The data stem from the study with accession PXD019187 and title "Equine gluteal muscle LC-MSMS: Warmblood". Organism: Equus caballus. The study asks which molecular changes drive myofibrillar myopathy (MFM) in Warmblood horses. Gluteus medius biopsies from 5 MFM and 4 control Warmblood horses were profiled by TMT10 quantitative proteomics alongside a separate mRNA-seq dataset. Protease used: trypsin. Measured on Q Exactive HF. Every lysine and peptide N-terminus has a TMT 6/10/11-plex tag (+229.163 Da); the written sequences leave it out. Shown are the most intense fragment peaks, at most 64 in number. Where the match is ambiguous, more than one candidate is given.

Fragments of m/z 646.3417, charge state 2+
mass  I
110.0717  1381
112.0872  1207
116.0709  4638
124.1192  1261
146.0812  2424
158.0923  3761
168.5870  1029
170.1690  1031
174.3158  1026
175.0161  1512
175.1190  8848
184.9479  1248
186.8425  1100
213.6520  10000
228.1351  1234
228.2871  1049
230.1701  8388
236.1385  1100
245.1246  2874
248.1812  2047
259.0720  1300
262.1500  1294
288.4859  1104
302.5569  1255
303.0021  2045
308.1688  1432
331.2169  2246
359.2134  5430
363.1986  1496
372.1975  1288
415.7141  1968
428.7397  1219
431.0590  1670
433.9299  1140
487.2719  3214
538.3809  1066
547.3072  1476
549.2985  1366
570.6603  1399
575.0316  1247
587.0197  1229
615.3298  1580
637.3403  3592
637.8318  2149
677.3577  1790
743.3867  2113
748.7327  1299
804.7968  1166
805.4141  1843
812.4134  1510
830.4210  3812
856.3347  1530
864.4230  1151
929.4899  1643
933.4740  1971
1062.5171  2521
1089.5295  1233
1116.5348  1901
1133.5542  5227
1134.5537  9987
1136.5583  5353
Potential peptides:
1. EQQQSVTSR - 99%
Modified residues: only the fixed ones | Elemental formula: C49[13C]4H91N16[15N]O20 | Calculated monoisotopic mass: 1290.6731 Da | Error: -3.3 ppm | Matched intensity: 42% | Bonds covered: 8 of 8 | From protein: DnaJ heat shock protein family (Hsp40) member B2 (DNAJB2, A0A3Q2IBX0) | Protein positions: 222-230 | Taxon: Equus caballus | Precursor neutral mass: 1290.669 Da | Order taken from the database: none
Peak assignments:
- imm. R-NH3, 112.0872
- y1-NH3, 158.0923
- y1, 175.1190
- cleaved tag, 230.1701
- y2-NH3, 245.1246
- y2, 262.1500
- a1, 331.2169
- b1, 359.2134
- y3, 363.1986
- b2, 487.2719
- y5, 549.2985
- b3, 615.3298
- precursor-H2O 2+, 637.3403
- precursor-NH3 2+, 637.8318
- y6, 677.3577
- b4, 743.3867
- y7, 805.4141
- b5-H2O, 812.4134
- b5, 830.4210
- b6, 929.4899
- y8, 933.4740